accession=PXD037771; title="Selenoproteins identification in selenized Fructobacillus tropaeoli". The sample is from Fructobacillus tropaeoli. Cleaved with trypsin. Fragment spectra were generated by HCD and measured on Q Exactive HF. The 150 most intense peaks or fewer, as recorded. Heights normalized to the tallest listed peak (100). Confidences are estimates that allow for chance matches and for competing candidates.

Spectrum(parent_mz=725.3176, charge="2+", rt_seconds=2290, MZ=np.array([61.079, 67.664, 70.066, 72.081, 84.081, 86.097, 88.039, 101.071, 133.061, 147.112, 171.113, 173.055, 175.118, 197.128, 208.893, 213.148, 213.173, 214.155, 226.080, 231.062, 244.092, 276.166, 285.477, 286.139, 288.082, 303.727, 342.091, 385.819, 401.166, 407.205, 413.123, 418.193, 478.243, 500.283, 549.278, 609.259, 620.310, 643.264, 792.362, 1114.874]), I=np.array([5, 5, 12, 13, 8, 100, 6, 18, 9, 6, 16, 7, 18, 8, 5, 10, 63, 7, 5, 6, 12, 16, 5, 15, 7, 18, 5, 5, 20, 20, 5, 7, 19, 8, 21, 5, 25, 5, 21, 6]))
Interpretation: LGDDQEGDAAAMTR
Chance of being right: 99%
Modifications: none
Theoretical neutral mass: 1448.6202 Da
Precursor error: +0.3 ppm
Cleavages seen: 10 of 13
Residues whose order the peaks leave open: L1-G2, Q5-E6, G7-D8
Annotation:
- y1, 175.118
- y2, 276.166
- y3, 407.205
- y4, 478.243
- y5, 549.278
- y6, 620.310
- y8, 792.362
- b2, 171.113
- b3, 286.139
- b4, 401.166
- int. GD, 173.055
- int. DD, 231.062
- int. DQ, 244.092
- int. GDD, 288.082
- imm(L/I), 86.097
- imm(D), 88.039
- imm(Q), 101.071